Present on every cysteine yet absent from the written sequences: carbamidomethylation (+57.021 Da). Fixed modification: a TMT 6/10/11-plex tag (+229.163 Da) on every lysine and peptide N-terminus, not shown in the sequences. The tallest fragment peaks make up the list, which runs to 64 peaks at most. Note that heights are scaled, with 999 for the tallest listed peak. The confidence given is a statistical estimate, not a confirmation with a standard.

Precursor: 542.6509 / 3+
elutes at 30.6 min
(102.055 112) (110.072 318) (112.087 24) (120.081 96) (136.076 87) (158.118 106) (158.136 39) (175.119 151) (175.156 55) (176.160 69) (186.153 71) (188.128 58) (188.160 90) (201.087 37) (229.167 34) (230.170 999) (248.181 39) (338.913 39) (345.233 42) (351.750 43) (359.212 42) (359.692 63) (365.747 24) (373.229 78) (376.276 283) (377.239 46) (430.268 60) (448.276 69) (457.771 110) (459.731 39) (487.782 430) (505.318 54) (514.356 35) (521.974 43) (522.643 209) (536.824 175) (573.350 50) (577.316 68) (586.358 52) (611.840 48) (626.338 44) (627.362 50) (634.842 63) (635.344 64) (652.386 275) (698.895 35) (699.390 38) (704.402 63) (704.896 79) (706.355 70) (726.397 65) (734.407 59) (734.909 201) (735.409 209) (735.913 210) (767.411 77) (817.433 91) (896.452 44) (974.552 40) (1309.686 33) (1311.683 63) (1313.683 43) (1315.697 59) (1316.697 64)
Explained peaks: 230.170 -> whole tag, 487.782 -> b4^2, 376.276 -> y1, 652.386 -> y3, 102.055 -> E immonium, 120.081 -> F immonium, 373.229 -> b1, 767.411 -> y4, 430.268 -> b3^2, 505.318 -> y2, 627.362 -> y6^2, 896.452 -> y5, 345.233 -> a1, 974.552 -> b4, 365.747 -> b2^2
Likeliest peptide: E(+14.02)KEDFEK
Conf.: fairly high
PTMs: methylation on E1 | Elemental formula: C65[13C]12H123N12[15N]3O22 | Mass error: +1.7 ppm | Matched intensity: 41% | Organism: Mus musculus | Residues whose order the peaks leave open: none

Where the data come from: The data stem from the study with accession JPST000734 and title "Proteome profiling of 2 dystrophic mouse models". Sampled organism(s): Mus musculus. Conditions of this sample: strain: C57BL/6 background; material: tibialis anterior muscle; health: mixed: healthy and Duchenne muscular dystrophy models; multiplexed genotypes: wild type, mdx, mdx52 (3 mice each); fraction: IEF fraction 71. Proteins were proteolysed with trypsin. Mass spectrometer Q Exactive, fragmentation HCD.